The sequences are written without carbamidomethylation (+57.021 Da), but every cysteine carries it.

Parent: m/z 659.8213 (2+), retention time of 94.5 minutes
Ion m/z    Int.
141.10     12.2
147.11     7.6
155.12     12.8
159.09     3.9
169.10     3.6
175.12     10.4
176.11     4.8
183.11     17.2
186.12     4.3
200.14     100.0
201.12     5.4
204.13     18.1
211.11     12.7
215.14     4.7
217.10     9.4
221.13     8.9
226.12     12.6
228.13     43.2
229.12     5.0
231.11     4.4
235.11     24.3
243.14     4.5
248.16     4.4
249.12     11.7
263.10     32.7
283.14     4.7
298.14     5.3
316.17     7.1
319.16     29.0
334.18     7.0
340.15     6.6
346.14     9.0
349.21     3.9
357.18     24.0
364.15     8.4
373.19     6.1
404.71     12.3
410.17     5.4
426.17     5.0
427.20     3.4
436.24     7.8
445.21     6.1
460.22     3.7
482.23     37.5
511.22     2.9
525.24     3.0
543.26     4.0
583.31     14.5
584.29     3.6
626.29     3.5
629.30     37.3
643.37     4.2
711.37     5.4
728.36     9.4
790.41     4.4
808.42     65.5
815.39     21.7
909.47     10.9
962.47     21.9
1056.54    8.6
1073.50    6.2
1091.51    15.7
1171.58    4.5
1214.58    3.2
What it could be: {"FDFTPQFSTTK": "confident, 99%"}
Modified residues: none | Chemical formula: C62H87N13O19 | Matched intensity: 29% | Measured neutral mass: 1317.628 Da | Residues whose order the peaks leave open: none
Interpreted peaks: 808.42 y7, 263.10 b2, 235.11 a2, 583.31 y5, 404.71 y7²⁺, 909.47 y8, 346.14 int. DFT-H2O, 1056.54 y9, 364.15 int. DFT, 436.24 y4, 147.11 y1, 373.19 int. PQF, 711.37 y6, 410.17 b3, 1171.58 y10, 248.16 y2, 790.41 y7-H2O, 349.21 y3, 460.22 int. PQFS, 511.22 b4

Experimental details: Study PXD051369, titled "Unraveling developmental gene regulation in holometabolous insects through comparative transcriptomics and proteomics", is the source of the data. The sample was sourced from Bombyx mori. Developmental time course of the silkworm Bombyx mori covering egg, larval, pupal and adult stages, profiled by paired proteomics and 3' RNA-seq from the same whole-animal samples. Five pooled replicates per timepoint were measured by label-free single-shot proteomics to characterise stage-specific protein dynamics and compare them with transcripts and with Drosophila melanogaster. Sample details: material: whole animal; time: pupa, day 3 post-pupation; stage: pupa. Cleaved with trypsin. Fragmentation was carried out by HCD, with Orbitrap Exploris 480 as the instrument.